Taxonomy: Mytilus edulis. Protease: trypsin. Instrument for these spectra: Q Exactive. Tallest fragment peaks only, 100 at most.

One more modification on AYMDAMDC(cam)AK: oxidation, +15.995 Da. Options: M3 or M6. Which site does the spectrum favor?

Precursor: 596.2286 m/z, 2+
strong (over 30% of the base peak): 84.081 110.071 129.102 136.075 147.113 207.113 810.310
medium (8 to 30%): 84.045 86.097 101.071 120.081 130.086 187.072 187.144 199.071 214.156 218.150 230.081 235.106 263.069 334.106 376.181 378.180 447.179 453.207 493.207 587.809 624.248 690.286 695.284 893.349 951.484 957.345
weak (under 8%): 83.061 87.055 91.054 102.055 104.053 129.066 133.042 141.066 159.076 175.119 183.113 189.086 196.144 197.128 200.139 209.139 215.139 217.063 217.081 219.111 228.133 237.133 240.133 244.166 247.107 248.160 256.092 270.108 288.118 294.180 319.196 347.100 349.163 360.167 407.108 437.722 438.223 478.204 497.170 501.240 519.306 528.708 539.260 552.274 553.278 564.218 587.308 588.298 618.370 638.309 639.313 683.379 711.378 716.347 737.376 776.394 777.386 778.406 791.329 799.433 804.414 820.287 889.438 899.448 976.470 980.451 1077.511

Supporting ion data: y5 at 624.248, y6 at 695.284 and y7 at 810.310. Fit: M3, not M6. The site is M3, that is, AYM(ox)DAMDC(cam)AK.

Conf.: secure, 99%
Peak identities: 147.113 -> y1, 218.150 -> y2, 378.180 -> y3, 493.207 -> y4, 624.248 -> y5, 695.284 -> y6, 810.310 -> y7, 957.345 -> y8, 235.106 -> b2, 497.170 -> b4, 129.102 -> y1-H2O, 130.086 -> y1-NH3, 200.139 -> y2-H2O, 360.167 -> y3-H2O, 893.349 -> y8-CH4SO, 207.113 -> a2, 159.076 -> internal DA-CO, 187.072 -> internal DA, 263.069 -> internal M(ox)D, 334.106 -> internal M(ox)DA, 347.100 -> internal DC(cam)A, 407.108 -> internal MDC(cam), 84.081 -> imm K-NH3, 104.053 -> imm M, 133.042 -> imm C(cam), 136.075 -> imm Y